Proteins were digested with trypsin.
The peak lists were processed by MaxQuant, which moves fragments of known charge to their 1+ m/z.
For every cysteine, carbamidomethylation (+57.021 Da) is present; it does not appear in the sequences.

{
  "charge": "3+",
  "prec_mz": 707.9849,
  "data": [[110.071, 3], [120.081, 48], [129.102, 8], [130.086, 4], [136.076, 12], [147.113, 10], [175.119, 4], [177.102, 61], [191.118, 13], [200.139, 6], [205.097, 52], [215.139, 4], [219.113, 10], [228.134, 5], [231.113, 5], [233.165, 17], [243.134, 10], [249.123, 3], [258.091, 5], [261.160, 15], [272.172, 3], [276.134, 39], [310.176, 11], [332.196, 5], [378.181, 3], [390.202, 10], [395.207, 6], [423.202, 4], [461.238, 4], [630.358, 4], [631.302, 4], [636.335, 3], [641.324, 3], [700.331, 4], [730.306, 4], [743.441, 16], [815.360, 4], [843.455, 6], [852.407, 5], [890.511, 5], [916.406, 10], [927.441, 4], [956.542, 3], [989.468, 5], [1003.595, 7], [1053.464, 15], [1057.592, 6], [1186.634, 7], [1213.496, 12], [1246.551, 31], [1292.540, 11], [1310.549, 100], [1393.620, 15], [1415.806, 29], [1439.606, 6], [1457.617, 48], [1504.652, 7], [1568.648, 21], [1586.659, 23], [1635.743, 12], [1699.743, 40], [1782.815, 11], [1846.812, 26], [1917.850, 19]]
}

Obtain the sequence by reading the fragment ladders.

The precursor appears at m/z 707.9849 with charge 3+; its neutral mass is 2120.933 Da.

y series, reading in from the C-terminus, initial value water plus a proton (19.018):
y1 147.113: +128.095 = K
y2 310.176: +163.063 = Y
y? 700.331: +390.155 = residues left unassigned
y? 815.360: +115.029 = D
y? 916.406: +101.046 = T
y? 1053.464: +137.058 = H
y? 1213.496: +160.032 = C(+57.02)
y? 1310.549: +97.053 = P
y? 1457.617: +147.068 = F
y? 1586.659: +129.042 = E
y? 1699.743: +113.084 = L/I
y? 1846.812: +147.069 = F
y? 1917.850: +71.038 = A
Delta mass, final y ion to intact peptide (MH+): 204.09 = a gap that may be F + G (this step gives no order)

b ions: N-terminus first, starting mass one proton (1.007):
b2 205.097: +204.090 = a gap that may be F + G (this step gives no order)
b3 276.134: +71.037 = A
b4 423.202: +147.068 = F

Combined: [204.090]AFLEFPCHTD[390.155]YK. These steps give only the mass of each gap. Leu and Ile weigh the same, so both are written L.

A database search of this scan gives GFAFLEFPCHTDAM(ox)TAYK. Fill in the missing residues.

204.090: GF, 204.090 by calculation
390.155: AM(ox)TA, 390.157 by calculation
Whole peptide: calculated 2120.934 Da, measured 2120.933.

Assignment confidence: secure
Assignments: 110.071 -> imm. H, 120.081 -> imm. F, 129.102 -> y1-H2O, 130.086 -> y1-NH3, 136.076 -> imm. Y, 147.113 -> y1, 177.102 -> a2, 191.118 -> internal FA-CO, 205.097 -> b2, 215.139 -> internal LE-CO, 219.113 -> internal FA, 233.165 -> internal FL-CO, 243.134 -> internal LE, 258.091 -> internal PC, 261.160 -> internal FL, 276.134 -> b3, 310.176 -> y2, 332.196 -> internal AFL, 390.202 -> internal FLE, 395.207 -> a4, 423.202 -> b4, 461.238 -> internal AFLE, 636.335 -> y6-CH4SO, 700.331 -> y6, 815.360 -> y7, 852.407 -> y8-CH4SO, 916.406 -> y8, 989.468 -> y9-CH4SO, 1053.464 -> y9, 1213.496 -> y10, 1246.551 -> y11-CH4SO, 1292.540 -> y11-H2O, 1310.549 -> y11, 1393.620 -> y12-CH4SO, 1439.606 -> y12-H2O, 1457.617 -> y12, 1568.648 -> y13-H2O, 1586.659 -> y13, 1635.743 -> y14-CH4SO, 1699.743 -> y14, 1782.815 -> y15-CH4SO, 1846.812 -> y15, 1917.850 -> y16